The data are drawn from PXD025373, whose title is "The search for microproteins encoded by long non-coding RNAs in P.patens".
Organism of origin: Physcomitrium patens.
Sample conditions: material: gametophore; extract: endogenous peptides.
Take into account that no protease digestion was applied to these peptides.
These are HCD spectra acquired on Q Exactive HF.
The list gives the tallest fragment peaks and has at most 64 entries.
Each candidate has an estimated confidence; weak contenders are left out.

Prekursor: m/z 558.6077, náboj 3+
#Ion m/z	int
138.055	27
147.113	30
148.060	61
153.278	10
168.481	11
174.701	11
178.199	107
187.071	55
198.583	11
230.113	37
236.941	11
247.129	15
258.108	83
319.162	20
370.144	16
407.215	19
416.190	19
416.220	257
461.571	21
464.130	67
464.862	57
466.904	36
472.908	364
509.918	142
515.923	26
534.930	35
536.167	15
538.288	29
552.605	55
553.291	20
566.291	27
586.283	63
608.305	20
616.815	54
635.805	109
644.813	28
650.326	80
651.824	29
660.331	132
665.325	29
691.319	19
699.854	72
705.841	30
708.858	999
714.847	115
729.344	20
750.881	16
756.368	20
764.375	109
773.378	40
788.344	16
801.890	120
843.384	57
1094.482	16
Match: AGEPSTGKDERNLGDK
Confidence: very strong, 99%
Modified residues: none
Theoretical neutral mass: 1672.8016 Da
Mass error: -0.2 ppm
Protein: Uncharacterized protein (LOC112290610, A0A2K1JN20)
Protein positions: 51-66
Taxon: Physcomitrium patens
Precursor neutral mass: 1672.801 Da
Marked peaks:
- y13++, 708.858
- y13+++, 472.908
- y7++, 416.220
- y12++, 660.331
- y15++, 801.890
- y14-H2O++, 764.375
- b3, 258.108
- y13-H2O++, 699.854
- PSTGKD internal, 586.283
- b9, 843.384
- GE internal, 187.071
- p-H2O+++, 552.605
- y11++, 616.815
- y14++, 773.378
- a3, 230.113
- y15+++, 534.930
- y1, 147.113
- y10++, 566.291
- y14+++, 515.923
- y3, 319.162
- y11-NH3++, 608.305
- y7-H2O++, 407.215